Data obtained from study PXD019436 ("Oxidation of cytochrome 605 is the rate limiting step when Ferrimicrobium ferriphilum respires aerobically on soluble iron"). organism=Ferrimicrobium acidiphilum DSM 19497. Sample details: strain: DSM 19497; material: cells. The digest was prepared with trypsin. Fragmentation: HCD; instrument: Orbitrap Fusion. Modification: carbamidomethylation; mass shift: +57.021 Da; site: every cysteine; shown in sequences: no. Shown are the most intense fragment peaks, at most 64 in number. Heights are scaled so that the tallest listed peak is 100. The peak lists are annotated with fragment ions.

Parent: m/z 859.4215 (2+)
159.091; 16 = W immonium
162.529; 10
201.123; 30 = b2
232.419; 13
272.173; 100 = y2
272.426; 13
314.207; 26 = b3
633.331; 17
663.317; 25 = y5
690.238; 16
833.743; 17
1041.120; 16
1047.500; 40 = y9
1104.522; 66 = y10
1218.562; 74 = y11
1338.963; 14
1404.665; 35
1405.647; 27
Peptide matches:
* SILWNGPMGVFEDPR (prob. 99%)
PTMs: none
Molecular formula: C78H116N20O22S
Calculated mass: 1716.8294 Da
Precursor mass error: -0.5 ppm
Intensity explained: 68%
Cleavages seen: 7 of 14
Taxon: Ferrimicrobium acidiphilum
Precursor neutral mass: 1716.828 Da
Order not fixed by the main ion series: S1-I2, P7-V10, F11-D13, P14-R15